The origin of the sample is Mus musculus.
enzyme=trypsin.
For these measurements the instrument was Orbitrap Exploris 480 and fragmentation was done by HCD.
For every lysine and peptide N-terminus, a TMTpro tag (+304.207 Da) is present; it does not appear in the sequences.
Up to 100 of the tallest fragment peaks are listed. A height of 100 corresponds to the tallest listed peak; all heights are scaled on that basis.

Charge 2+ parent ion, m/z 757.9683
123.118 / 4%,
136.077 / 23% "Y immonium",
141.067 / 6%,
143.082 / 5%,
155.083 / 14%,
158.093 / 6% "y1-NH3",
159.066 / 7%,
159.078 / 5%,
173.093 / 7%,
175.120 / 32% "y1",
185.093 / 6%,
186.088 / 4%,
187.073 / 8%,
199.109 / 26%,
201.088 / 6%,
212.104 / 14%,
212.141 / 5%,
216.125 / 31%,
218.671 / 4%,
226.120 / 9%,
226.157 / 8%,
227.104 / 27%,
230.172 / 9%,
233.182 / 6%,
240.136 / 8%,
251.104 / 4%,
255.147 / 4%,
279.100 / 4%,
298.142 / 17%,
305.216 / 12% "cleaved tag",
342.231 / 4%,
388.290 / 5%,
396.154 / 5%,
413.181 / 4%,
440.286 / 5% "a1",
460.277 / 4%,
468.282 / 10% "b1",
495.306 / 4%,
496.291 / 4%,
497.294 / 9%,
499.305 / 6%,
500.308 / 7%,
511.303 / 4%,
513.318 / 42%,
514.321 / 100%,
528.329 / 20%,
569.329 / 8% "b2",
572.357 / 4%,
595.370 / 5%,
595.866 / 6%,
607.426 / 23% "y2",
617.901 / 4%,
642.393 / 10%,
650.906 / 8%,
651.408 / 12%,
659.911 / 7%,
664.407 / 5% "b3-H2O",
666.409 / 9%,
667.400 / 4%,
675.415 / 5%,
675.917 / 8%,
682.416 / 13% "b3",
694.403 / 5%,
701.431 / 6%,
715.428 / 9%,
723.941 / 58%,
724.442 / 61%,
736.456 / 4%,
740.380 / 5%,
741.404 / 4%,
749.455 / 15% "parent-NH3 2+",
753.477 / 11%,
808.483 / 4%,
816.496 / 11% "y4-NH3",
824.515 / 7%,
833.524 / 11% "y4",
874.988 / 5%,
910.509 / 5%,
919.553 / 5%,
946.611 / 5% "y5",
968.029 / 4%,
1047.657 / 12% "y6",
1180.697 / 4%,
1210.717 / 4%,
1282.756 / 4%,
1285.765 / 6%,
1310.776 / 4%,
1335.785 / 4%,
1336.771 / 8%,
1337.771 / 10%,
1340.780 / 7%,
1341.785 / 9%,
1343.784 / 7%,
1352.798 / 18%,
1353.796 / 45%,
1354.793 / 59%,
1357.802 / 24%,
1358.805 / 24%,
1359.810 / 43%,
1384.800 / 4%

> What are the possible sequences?
1. YTLPEKR, 0.99

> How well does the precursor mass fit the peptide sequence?
+7.1 ppm, based on a calculated m/z of 757.9630.

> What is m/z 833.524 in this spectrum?
m/z 833.524, ion y4, the last 4 residues (PEKR), charge 1+.

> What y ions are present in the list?
y1, y2, y4, y5 and y6.

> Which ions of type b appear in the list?
b1, b2 and b3.